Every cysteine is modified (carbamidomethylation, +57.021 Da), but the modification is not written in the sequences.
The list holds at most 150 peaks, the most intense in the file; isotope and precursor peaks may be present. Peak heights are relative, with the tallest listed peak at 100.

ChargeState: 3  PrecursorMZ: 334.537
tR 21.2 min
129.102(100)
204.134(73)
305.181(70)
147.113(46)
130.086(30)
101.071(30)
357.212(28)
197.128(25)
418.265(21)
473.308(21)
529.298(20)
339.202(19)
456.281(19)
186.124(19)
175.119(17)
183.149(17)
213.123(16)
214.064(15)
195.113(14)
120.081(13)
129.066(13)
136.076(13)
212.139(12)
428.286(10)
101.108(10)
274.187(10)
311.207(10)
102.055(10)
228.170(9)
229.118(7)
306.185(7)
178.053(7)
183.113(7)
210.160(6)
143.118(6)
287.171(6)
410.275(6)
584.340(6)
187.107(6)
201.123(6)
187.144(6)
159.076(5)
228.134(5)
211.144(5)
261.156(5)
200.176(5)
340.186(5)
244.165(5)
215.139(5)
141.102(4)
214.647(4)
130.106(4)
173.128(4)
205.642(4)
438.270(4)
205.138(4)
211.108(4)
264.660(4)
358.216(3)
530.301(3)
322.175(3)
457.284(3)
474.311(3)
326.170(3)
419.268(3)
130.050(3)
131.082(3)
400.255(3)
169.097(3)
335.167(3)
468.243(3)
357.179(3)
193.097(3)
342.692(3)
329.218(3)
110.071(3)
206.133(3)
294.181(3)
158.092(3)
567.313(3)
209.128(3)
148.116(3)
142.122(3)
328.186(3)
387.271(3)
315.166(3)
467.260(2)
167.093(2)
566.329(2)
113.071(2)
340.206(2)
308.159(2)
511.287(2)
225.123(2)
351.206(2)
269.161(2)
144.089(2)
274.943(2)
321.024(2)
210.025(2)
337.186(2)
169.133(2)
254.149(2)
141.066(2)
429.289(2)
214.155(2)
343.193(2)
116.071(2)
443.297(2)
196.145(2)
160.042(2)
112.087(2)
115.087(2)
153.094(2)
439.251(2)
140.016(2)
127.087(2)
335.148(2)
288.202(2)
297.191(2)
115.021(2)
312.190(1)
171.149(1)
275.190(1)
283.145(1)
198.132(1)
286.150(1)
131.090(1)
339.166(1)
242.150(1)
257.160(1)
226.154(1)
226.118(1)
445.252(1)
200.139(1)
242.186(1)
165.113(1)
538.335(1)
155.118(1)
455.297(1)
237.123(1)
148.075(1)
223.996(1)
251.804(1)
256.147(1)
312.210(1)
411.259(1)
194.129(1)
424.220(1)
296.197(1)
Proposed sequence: KVEVQITGK
Confidence in the match: very strong
Alternative assignments: nothing close
Modifications: none | Chemical formula: C44H80N12O14 | Explained intensity: 66% | Bonds covered: 7 of 8 | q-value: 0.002 | Order taken from the database: K1-V2
Interpreted peaks: 101.071 imm(Q) | 101.108 a1 | 102.055 imm(E) | 129.102 y1-H2O | 130.086 y1-NH3 | 130.106 y1-H2O 13C | 131.082 int TG-CO | 131.090 y1-NH3 13C | 141.066 int TG-H2O | 144.089 y3-H2O²⁺ | 147.113 y1 | 148.116 y1 13C | 153.094 y3²⁺ | 159.076 int TG | 186.124 y2-H2O | 187.107 y2-NH3 | 187.144 int IT-CO | 197.128 int IT-H2O | 198.132 int IT-H2O 13C | 200.139 int VQ-CO | 200.176 a2 | 201.123 y4-NH3²⁺ | 204.134 y2 | 205.138 y2 13C | 210.160 b2-H2O | 211.108 int VE-H2O | 211.144 b2-NH3 | 214.155 int QI-CO | 215.139 int IT | 228.134 int VQ | 228.170 b2 | 229.118 int VE | 242.150 int QI | 264.660 y5-H2O²⁺ | 287.171 y3-H2O | 305.181 y3 | 306.185 y3 13C | 328.186 int VEV | 329.218 a3 | 339.166 int EVQ-H2O | 339.202 b3-H2O | 340.186 b3-NH3 | 340.206 b3-H2O 13C | 357.179 int EVQ | 357.212 b3 | 358.216 b3 13C | 400.255 y4-H2O | 418.265 y4 | 419.268 y4 13C | 428.286 a4 | 429.289 a4 13C | 438.270 b4-H2O | 439.251 b4-NH3 | 456.281 b4 | 457.284 b4 13C | 529.298 y5-NH3 | 530.301 y5-NH3 13C | 566.329 b5-H2O | 567.313 b5-NH3 | 584.340 b5

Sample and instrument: Sample origin: Macrostomum lignano. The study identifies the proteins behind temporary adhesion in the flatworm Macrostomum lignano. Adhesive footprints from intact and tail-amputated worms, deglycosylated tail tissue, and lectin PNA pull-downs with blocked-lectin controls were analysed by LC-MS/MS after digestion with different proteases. Experimental condition: strain: DV1; material: adhesive footprints. Digestion: trypsin. The measurements used Q Exactive as the mass spectrometer and HCD for fragmentation.